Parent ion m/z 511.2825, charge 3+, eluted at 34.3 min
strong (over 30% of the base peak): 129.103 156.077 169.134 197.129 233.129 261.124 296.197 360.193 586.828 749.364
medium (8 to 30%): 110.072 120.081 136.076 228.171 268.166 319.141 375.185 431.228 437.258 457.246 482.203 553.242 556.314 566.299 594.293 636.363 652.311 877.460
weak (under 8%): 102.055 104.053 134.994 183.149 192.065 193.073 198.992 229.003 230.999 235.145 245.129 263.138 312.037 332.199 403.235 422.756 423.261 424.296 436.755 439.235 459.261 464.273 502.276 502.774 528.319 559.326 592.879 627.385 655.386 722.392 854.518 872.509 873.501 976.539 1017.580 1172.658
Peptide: PYVPVVKPVAYYH
Assignment confidence: near certain, 99%
Modified residues: none
Elemental formula: C77H110N16O17
Bonds covered: 11 of 12
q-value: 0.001
Observed mass: 1530.826 Da
Order not shown by the fragments: P1-Y2
Peak annotations: 261.124 is b2; 156.077 is y1; 233.129 is a2; 749.364 is y6; 586.828 is y10^2; 197.129 is VP internal; 360.193 is b3; 296.197 is VPV internal; 169.134 is VP-CO internal; 110.072 is Imm-H; 136.076 is Imm-Y; 375.185 is y6^2; 319.141 is y2; 553.242 is y4; 228.171 is VK internal; 556.314 is b5; 636.363 is y11^2; 594.293 is PVAYY internal; 431.228 is PVAY internal; 877.460 is y7; 482.203 is y3; 457.246 is b4; 268.166 is PVA internal; 652.311 is y5; 235.145 is YV-CO internal; 424.296 is PVVK internal; 655.386 is b6; 1172.658 is y10; 439.235 is y7^2; 528.319 is a5; 263.138 is YV internal; 627.385 is a6; 459.261 is YVPV internal; 332.199 is a3

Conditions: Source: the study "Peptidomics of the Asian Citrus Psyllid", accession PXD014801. In terms of species, the sample is from Diaphorina citri. The study develops methods to extract endogenous peptides from the Asian citrus psyllid, the insect vector of the bacteria causing Huanglongbing, and describes its native peptidome with a focus on candidate neuropeptides. Phenol, chloroform/methanol and TCA/acetone extraction methods were compared. No protease step here; the peptides were measured undigested. Measurements were performed with Orbitrap Fusion Lumos as the instrument.